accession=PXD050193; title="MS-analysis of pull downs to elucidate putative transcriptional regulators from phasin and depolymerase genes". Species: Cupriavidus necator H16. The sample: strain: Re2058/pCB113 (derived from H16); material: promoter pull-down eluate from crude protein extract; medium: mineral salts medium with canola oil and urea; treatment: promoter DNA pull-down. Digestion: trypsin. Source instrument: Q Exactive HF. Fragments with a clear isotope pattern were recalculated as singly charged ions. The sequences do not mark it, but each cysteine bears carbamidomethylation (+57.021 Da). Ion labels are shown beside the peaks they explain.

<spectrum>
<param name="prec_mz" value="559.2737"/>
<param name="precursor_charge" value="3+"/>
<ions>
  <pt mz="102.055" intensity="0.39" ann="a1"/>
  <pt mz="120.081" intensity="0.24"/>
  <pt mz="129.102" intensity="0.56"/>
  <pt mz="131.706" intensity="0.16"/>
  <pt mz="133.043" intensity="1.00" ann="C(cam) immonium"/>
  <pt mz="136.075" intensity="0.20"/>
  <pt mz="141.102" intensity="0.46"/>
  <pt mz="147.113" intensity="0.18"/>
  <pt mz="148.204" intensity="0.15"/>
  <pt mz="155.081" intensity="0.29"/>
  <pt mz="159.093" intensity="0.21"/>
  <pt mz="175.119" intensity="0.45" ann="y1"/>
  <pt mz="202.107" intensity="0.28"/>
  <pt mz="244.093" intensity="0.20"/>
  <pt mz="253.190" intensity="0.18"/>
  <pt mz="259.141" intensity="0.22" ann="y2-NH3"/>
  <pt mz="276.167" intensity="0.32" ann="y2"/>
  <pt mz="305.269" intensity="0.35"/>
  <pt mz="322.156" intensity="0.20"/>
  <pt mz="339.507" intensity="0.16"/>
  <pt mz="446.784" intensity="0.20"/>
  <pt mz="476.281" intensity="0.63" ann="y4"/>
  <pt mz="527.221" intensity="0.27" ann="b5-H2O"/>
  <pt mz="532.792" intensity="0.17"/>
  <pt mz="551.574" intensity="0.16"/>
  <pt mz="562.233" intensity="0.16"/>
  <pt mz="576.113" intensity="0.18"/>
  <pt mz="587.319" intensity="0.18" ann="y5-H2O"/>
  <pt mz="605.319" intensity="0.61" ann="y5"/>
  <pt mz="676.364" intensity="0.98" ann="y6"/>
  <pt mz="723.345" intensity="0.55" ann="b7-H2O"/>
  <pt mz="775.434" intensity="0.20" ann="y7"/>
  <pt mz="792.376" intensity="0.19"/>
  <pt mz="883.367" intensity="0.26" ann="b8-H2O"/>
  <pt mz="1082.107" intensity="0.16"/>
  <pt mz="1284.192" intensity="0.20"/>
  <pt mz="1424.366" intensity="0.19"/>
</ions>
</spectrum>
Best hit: EGSDRPVCVAESITR
Posterior probability: 90%
Formula: C67H114N22O26S
Theoretical neutral mass: 1674.7995 Da
Share of listed intensity explained: 53%
Cleavages seen: 6 of 14
Observed mass: 1674.799 Da
Residues the ladder does not order: E1-C8, S12-I13